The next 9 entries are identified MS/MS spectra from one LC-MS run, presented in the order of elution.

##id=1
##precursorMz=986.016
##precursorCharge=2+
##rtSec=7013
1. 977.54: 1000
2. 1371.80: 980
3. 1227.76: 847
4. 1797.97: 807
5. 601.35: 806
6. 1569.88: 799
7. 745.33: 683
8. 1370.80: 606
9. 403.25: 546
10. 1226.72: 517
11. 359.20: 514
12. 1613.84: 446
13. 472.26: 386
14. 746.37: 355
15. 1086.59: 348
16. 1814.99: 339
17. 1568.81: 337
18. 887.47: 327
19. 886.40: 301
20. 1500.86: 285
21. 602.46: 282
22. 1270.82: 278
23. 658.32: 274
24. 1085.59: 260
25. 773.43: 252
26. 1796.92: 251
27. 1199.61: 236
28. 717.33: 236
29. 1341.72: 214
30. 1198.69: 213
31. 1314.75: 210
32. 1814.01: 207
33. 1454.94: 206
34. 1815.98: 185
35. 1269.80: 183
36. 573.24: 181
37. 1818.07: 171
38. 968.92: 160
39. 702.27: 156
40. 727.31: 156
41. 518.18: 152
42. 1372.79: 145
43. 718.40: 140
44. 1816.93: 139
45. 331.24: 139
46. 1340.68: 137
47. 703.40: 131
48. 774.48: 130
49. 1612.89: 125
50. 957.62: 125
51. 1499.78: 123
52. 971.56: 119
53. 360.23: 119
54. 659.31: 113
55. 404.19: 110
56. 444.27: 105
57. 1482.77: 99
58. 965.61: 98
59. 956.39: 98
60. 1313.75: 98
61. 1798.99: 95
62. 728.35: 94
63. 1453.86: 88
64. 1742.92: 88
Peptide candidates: {"(tmt)-ELEGSPNELAALDIDR": "99%"}
PTMs: a TMT 6/10/11-plex tag on the N-terminus
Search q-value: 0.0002
Residues whose order the peaks leave open: P6-N7, I14-D15
Explained peaks:
| m/z | ion |
|---|---|
| 601.35 | b3 |
| 745.33 | b5 |
| 1370.80 | y13 |
| 403.25 | y3 |
| 1226.72 | y11 |
| 359.20 | b1 |
| 472.26 | b2 |
| 746.37 | b5 isotope |
| 1568.81 | b13 |
| 886.40 | y8 |
| 602.46 | b3 isotope |
| 658.32 | b4 |
| 1085.59 | b8 |
| 773.43 | y7 |
| 1796.92 | b15 |
| 717.33 | a5 |
| 1198.69 | b9 |
| 1269.80 | b10 |
| 573.24 | a3 |
| 702.27 | y6 |
| 727.31 | b5-H2O |
| 518.18 | y4 |
| 331.24 | a1 |
| 1340.68 | b11 |
| 774.48 | y7 isotope |
| 1612.89 | y15 |
| 1499.78 | y14 |
| 360.23 | b1 isotope |
| 659.31 | b4 isotope |
| 404.19 | y3 isotope |
| 444.27 | a2 |
| 1482.77 | y14-NH3 |
| 956.39 | b7 |
| 1313.75 | y12 |
| 728.35 | b5-H2O isotope |
| 1453.86 | b12 |

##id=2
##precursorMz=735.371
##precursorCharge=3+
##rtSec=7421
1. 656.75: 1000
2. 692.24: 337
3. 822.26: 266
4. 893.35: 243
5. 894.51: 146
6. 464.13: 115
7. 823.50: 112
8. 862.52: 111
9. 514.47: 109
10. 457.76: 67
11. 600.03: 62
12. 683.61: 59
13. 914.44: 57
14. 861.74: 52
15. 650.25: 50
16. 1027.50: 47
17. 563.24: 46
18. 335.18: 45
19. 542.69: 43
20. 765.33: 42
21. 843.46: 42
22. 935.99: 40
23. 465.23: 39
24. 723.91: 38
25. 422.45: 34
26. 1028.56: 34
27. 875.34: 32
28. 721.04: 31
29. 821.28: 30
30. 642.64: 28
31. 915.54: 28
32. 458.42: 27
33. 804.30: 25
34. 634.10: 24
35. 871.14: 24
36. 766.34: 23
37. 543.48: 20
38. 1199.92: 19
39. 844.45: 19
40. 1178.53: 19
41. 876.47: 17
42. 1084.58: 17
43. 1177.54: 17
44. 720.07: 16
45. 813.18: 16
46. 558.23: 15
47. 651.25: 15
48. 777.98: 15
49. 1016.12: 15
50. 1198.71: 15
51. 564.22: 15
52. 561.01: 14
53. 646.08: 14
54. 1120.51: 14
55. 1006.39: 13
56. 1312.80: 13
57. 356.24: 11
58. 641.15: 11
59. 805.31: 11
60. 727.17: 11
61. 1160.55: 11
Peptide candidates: {"(tmt)-EQAVWALGNIAGDSVEC(cam)R": "99%"}
PTMs: a TMT 6/10/11-plex tag on the N-terminus and carbamidomethylation on C17
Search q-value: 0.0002
Residues whose order the peaks leave open: E1-W5, C17-R18
Explained peaks:
| m/z | ion |
|---|---|
| 656.75 | b10²⁺ |
| 692.24 | b11²⁺ |
| 822.26 | y7 |
| 893.35 | y8 |
| 894.51 | y8 isotope |
| 464.13 | y3 |
| 514.47 | b7²⁺ |
| 600.03 | b9²⁺ |
| 914.44 | b6 |
| 650.25 | y5 |
| 1027.50 | b7 |
| 563.24 | y4 |
| 335.18 | y2 |
| 765.33 | y6 |
| 843.46 | b5 |
| 465.23 | y3 isotope |
| 1028.56 | b7 isotope |
| 875.34 | y8-H2O |
| 915.54 | b6 isotope |
| 804.30 | y7-H2O |
| 871.14 | b15²⁺ |
| 766.34 | y6 isotope |
| 844.45 | b5 isotope |
| 876.47 | y8-H2O isotope |
| 1177.54 | y11 |
| 651.25 | y5 isotope |
| 564.22 | y4 isotope |
| 1120.51 | y10 |
| 1006.39 | y9 |
| 805.31 | y7-H2O isotope |

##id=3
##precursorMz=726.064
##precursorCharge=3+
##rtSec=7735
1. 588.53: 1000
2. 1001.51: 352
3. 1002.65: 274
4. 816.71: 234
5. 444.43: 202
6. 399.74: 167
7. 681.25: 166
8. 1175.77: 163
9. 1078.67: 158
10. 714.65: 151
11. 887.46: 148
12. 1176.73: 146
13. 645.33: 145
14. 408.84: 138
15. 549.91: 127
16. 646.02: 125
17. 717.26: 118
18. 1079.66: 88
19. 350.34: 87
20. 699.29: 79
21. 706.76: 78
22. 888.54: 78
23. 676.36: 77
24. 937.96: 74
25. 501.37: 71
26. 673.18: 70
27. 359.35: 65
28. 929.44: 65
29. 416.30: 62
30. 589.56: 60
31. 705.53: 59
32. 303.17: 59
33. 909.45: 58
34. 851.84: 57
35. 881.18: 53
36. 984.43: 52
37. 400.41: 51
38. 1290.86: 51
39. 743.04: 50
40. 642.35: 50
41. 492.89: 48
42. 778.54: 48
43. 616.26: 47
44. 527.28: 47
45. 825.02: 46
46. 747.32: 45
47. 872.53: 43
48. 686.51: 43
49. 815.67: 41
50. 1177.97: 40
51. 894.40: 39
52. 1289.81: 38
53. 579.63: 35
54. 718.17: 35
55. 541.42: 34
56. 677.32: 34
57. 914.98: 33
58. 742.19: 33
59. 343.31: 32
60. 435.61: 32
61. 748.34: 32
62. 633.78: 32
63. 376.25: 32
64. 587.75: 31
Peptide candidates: {"(tmt)-GQSNTVANPPSFAFLLQR": "99%"}
PTMs: a TMT 6/10/11-plex tag on the N-terminus
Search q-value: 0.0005
Residues whose order the peaks leave open: G1-N4, P10-S11, F14-L15, Q17-R18
Explained peaks:
| m/z | ion |
|---|---|
| 588.53 | y10²⁺ |
| 1001.51 | b8 or b17²⁺ |
| 444.43 | b7²⁺ |
| 681.25 | y12²⁺ |
| 1175.77 | y10 |
| 1078.67 | y9 |
| 887.46 | b7 |
| 1176.73 | y10 isotope |
| 645.33 | y11²⁺ |
| 408.84 | b6²⁺ |
| 549.91 | b9²⁺ |
| 717.26 | b5 |
| 1079.66 | y9 isotope |
| 699.29 | b5-H2O |
| 888.54 | b7 isotope |
| 676.36 | y5 |
| 416.30 | y3 |
| 303.17 | y2 |
| 616.26 | b4 |
| 747.32 | y6 |
| 894.40 | y7 |
| 1289.81 | y11 |
| 718.17 | b5 isotope |
| 677.32 | y5 isotope |

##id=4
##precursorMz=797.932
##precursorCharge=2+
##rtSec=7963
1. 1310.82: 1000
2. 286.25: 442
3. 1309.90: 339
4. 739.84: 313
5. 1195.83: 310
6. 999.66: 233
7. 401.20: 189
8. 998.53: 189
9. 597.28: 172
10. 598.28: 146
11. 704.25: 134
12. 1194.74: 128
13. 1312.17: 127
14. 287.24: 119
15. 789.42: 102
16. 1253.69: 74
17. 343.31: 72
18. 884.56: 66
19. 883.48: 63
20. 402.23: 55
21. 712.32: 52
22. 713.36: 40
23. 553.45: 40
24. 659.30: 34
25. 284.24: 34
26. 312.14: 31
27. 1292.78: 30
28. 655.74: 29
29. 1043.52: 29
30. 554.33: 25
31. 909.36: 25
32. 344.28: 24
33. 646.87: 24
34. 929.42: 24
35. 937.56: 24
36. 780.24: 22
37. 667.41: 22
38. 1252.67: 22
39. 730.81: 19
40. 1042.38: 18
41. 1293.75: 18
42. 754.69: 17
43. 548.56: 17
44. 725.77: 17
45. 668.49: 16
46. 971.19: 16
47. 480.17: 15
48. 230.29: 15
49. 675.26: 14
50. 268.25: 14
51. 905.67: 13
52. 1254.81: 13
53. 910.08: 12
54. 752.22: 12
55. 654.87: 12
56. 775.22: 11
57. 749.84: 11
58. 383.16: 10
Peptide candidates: {"(tmt)-LPLNSEDPVDPAV": "99%"}
PTMs: a TMT 6/10/11-plex tag on the N-terminus
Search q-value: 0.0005
Residues whose order the peaks leave open: P2-L3, S5-E6, P8-V9, P11-V13
Explained peaks:
| m/z | ion |
|---|---|
| 286.25 | y3 |
| 1309.90 | b10 |
| 401.20 | y4 |
| 998.53 | b7 |
| 597.28 | y6 |
| 1194.74 | b9 |
| 343.31 | b1 |
| 883.48 | b6 |
| 402.23 | y4 isotope |
| 712.32 | y7 |
| 553.45 | b3 |
| 1292.78 | b10-NH3 |
| 667.41 | b4 |
| 1252.67 | y12 |
| 1293.75 | b10-NH3 isotope |

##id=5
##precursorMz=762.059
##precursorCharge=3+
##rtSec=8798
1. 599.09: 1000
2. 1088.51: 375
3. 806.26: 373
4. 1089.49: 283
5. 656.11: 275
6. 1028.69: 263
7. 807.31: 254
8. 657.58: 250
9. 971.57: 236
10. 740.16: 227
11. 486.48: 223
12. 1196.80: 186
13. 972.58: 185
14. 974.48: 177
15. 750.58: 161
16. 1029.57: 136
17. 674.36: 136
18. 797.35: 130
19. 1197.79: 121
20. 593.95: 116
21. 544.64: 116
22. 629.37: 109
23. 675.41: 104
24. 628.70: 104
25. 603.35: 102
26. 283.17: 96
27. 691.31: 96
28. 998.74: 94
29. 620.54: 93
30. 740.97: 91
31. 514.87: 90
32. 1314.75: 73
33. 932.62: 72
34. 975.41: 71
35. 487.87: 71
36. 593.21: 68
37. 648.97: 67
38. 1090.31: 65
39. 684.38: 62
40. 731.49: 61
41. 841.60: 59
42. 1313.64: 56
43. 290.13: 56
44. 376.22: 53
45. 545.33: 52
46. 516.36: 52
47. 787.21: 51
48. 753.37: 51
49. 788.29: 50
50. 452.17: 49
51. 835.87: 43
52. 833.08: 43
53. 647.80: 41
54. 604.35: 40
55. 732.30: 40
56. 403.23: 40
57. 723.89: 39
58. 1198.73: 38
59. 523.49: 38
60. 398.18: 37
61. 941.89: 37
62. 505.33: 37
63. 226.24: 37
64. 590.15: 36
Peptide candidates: {"(tmt)-SMGWDPANPAGPSLASLLDR": "99%"}
PTMs: a TMT 6/10/11-plex tag on the N-terminus
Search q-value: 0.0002
Residues whose order the peaks leave open: S1-G3, P6-A7, P9-A10, P12-L14, D19-R20
Explained peaks:
| m/z | ion |
|---|---|
| 599.09 | y12²⁺ |
| 1088.51 | b8 |
| 806.26 | b14²⁺ or b5 |
| 1089.49 | b8 isotope |
| 656.11 | y13²⁺ |
| 1028.69 | y10 |
| 657.58 | b11²⁺ |
| 971.57 | y9 |
| 740.16 | y15²⁺ |
| 486.48 | y9²⁺ |
| 1196.80 | y12 |
| 972.58 | y9 isotope |
| 974.48 | b7 |
| 1029.57 | y10 isotope |
| 674.36 | y6 |
| 797.35 | y16²⁺ or b14-H2O²⁺ |
| 1197.79 | y12 isotope |
| 628.70 | b10²⁺ |
| 603.35 | y5 |
| 691.31 | b4 |
| 514.87 | y10²⁺ |
| 932.62 | b17-H2O²⁺ |
| 975.41 | b7 isotope |
| 841.60 | b15²⁺ |
| 1313.64 | b11 |
| 290.13 | y2 |
| 516.36 | y4 |
| 604.35 | y5 isotope |
| 403.23 | y3 |
| 505.33 | b3 |

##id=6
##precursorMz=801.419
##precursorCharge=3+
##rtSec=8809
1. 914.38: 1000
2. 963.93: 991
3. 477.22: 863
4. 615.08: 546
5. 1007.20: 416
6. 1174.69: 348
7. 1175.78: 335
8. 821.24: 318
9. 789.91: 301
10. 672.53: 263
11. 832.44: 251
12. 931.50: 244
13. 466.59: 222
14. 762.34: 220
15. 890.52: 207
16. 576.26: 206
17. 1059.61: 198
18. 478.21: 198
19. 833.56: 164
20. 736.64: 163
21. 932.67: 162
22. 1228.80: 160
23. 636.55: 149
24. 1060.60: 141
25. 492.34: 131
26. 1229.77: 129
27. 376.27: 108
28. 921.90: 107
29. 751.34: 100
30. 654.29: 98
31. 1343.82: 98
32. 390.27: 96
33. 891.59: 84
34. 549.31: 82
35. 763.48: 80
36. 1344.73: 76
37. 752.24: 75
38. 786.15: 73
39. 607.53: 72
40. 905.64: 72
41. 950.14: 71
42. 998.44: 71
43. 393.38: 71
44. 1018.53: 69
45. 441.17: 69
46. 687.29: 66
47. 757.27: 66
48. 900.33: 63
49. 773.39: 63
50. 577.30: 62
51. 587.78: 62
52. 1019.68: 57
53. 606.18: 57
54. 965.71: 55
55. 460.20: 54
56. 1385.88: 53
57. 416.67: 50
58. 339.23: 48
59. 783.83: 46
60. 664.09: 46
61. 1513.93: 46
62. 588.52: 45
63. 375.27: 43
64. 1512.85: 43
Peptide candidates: {"(tmt)-YVGPWVQDPLQQWVSTNR": "99%"}
PTMs: a TMT 6/10/11-plex tag on the N-terminus
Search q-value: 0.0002
Residues whose order the peaks leave open: P4-W5, T16-R18
Explained peaks:
| m/z | ion |
|---|---|
| 914.38 | b13²⁺ |
| 963.93 | b14²⁺ |
| 477.22 | y4 |
| 615.08 | y10²⁺ |
| 1007.20 | b15²⁺ |
| 1174.69 | b8 |
| 821.24 | b12²⁺ |
| 672.53 | y11²⁺ |
| 832.44 | b5 |
| 931.50 | b6 |
| 762.34 | y6 |
| 890.52 | y7 |
| 576.26 | y5 |
| 1059.61 | b7 |
| 478.21 | y4 isotope |
| 833.56 | b5 isotope |
| 736.64 | y12²⁺ |
| 932.67 | b6 isotope |
| 636.55 | b9²⁺ |
| 1060.60 | b7 isotope |
| 492.34 | b2 |
| 1343.82 | y11 |
| 390.27 | y3 |
| 891.59 | y7 isotope |
| 549.31 | b3 |
| 763.48 | y6 isotope |
| 1344.73 | y11 isotope |
| 786.15 | y13²⁺ |
| 393.38 | b1 |
| 1018.53 | y8 |
| 577.30 | y5 isotope |
| 1019.68 | y8 isotope |
| 460.20 | y4-NH3 |
| 1513.93 | b11 isotope |
| 1512.85 | b11 |

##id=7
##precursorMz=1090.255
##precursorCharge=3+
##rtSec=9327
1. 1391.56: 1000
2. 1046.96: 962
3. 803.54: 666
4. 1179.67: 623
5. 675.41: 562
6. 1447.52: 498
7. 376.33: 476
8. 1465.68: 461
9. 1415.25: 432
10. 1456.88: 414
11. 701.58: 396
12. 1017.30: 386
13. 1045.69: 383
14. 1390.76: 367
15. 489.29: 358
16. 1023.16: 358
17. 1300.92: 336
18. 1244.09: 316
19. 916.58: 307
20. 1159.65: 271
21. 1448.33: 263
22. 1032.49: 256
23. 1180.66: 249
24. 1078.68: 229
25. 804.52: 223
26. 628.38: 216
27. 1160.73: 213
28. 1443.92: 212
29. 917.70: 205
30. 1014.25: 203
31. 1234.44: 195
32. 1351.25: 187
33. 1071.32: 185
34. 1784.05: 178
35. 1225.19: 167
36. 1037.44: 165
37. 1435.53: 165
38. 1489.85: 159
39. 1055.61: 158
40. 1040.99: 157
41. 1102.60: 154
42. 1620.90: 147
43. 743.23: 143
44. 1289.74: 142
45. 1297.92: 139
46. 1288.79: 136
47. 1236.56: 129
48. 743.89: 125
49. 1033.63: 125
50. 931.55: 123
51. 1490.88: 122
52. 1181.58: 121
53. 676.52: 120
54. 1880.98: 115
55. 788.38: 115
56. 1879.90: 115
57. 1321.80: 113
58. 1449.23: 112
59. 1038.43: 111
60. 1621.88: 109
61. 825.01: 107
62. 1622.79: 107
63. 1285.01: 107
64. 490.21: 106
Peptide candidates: {"(tmt)-GISLTPEQWQSLVDK(tmt)SEEITGATHAL": "90%"}
PTMs: a TMT 6/10/11-plex tag on the N-terminus and a TMT 6/10/11-plex tag on K15
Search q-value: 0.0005
Residues whose order the peaks leave open: G1-I2, L4-T5, E7-Q8, W9-S11, L12-D14, S16-E18, I19-A22
Explained peaks:
| m/z | ion |
|---|---|
| 1391.56 | y23²⁺ |
| 1046.96 | b25³⁺ |
| 1465.68 | b23²⁺ |
| 1415.25 | b22²⁺ |
| 1456.88 | b11 |
| 701.58 | b5 |
| 1023.16 | b24³⁺ |
| 1244.09 | b18²⁺ |
| 1071.32 | b15²⁺ |
| 1784.05 | b14 |
| 1037.44 | b8-H2O |
| 1435.53 | y24²⁺ |
| 1055.61 | b8 |
| 1236.56 | y20²⁺ |
| 1038.43 | b8-H2O isotope |
| 1285.01 | y21²⁺ |

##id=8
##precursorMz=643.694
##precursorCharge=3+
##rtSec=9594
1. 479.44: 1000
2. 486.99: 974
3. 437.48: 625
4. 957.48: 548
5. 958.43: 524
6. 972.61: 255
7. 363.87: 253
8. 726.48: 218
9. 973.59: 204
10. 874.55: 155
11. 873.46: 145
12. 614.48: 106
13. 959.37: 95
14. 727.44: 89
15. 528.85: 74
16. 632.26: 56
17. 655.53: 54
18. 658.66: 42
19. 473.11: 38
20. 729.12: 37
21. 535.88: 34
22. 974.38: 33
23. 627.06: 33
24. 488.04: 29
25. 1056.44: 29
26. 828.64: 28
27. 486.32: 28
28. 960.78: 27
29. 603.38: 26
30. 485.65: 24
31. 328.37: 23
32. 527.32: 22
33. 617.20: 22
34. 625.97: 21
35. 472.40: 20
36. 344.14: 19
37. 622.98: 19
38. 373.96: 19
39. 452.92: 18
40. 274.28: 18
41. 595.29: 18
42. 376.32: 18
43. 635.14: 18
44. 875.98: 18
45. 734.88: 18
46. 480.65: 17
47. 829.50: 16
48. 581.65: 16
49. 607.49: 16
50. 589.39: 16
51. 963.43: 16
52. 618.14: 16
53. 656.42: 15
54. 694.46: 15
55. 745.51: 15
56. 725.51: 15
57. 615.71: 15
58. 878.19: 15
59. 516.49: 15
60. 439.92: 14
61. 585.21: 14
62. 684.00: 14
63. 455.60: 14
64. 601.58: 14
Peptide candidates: {"(tmt)-LALQAFVPDMPGWVR": "99%"}
PTMs: a TMT 6/10/11-plex tag on the N-terminus
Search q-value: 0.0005
Residues whose order the peaks leave open: L1-L3, P8-M10, P11-W13, V14-R15
Explained peaks:
| m/z | ion |
|---|---|
| 479.44 | y8²⁺ |
| 486.99 | b7²⁺ |
| 437.48 | b6²⁺ |
| 957.48 | y8 |
| 972.61 | b7 |
| 363.87 | b5²⁺ |
| 726.48 | b5 |
| 873.46 | b6 |
| 614.48 | y5 |
| 727.44 | b5 isotope |
| 528.85 | y9²⁺ |
| 655.53 | b4 |
| 658.66 | b10²⁺ |
| 1056.44 | y9 |
| 828.64 | b13²⁺ |
| 527.32 | b3 |
| 656.42 | b4 isotope |

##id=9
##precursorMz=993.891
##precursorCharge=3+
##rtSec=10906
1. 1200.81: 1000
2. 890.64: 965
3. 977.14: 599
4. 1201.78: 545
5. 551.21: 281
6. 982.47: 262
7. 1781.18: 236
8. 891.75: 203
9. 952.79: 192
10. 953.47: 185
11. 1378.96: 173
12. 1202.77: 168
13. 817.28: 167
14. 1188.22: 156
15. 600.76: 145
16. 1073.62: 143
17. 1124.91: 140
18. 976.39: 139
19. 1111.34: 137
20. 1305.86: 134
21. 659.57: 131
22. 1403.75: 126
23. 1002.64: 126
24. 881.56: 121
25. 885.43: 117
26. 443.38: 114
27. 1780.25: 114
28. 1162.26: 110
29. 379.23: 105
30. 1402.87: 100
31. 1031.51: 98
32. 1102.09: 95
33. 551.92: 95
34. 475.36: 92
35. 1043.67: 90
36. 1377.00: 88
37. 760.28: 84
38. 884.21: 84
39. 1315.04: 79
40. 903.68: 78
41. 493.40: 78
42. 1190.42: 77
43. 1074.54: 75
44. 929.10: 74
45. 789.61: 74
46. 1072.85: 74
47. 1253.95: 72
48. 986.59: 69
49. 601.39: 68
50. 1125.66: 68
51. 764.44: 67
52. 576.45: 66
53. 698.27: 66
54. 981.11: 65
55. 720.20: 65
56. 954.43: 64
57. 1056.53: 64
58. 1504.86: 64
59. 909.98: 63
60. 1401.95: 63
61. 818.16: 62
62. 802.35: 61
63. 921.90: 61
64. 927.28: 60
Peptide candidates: {"(tmt)-AC(cam)DLITVVVPPALPAAMTIGTAIAQTR": "99%"}
PTMs: a TMT 6/10/11-plex tag on the N-terminus and carbamidomethylation on C2
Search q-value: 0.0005
Residues whose order the peaks leave open: A1-D3, P10-L13, P14-A16, T18-G20, A22-I23, A24-T26
Explained peaks:
| m/z | ion |
|---|---|
| 1200.81 | b9 |
| 890.64 | y18²⁺ |
| 1201.78 | b9 isotope |
| 659.57 | y6 |
| 1403.75 | b26²⁺ |
| 1002.64 | b7 |
| 881.56 | y18-H2O²⁺ |
| 885.43 | b6-H2O |
| 443.38 | b2-H2O |
| 1780.25 | y18 |
| 1031.51 | y10 |
| 475.36 | y4 |
| 1377.00 | b11-H2O |
| 760.28 | y7 |
| 903.68 | b6 |
| 576.45 | b3 |
| 909.98 | b16²⁺ |
| 1401.95 | y14 |
| 802.35 | b5 |

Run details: The sample was taken from Paratrimastix pyriformis. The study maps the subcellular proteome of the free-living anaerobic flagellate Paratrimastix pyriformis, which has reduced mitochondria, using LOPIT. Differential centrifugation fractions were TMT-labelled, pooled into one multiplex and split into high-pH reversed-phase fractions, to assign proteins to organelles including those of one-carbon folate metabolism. Sample conditions: material: cells; tmt channels: differential centrifugation subcellular fractions (LOPIT). Protease for the digest: trypsin. Instrument: Orbitrap Fusion, CID. Low-resolution MS/MS; allow 0.5 m/z on fragment masses.